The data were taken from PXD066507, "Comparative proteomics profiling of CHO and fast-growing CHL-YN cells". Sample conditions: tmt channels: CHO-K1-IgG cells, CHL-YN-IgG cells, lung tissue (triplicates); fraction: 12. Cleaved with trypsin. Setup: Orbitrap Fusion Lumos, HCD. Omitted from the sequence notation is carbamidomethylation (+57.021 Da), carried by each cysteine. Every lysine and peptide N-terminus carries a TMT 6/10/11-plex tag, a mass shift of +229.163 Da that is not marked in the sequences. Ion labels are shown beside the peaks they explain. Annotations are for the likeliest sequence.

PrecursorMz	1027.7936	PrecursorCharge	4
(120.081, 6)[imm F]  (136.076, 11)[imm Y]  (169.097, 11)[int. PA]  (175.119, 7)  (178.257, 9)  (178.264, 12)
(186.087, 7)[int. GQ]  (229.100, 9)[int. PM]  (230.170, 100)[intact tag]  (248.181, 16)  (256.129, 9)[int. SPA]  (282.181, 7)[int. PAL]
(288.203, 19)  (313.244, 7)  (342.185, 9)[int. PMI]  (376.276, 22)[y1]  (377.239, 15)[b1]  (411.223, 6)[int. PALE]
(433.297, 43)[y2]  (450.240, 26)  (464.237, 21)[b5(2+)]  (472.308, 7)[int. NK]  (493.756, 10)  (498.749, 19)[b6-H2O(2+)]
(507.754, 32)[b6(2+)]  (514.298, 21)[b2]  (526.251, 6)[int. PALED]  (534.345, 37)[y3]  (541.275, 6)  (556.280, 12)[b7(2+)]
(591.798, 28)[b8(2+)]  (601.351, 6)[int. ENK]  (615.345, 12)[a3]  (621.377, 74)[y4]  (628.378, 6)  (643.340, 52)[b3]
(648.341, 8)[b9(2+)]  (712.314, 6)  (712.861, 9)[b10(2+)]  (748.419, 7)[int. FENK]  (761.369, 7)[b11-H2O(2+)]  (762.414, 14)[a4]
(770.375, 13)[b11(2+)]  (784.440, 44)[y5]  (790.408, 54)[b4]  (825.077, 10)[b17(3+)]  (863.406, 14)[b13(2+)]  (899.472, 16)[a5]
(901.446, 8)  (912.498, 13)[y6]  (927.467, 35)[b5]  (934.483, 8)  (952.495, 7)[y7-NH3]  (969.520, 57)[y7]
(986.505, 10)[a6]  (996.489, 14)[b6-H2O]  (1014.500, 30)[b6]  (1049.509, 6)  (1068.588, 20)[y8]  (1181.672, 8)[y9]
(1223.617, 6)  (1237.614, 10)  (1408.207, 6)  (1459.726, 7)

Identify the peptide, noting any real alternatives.
FHEFHSPALEDADFENKPMILLVGQYSTGK
Assignment confidence: almost certain
Other contenders: none found

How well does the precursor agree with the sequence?
Since the calculated m/z is 1027.7919, the error works out to +1.7 ppm.

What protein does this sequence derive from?
EH domain-containing protein 4 (I79_003809, G3H0Y9), residues 132 to 161; number of other genes with the same peptide: 1.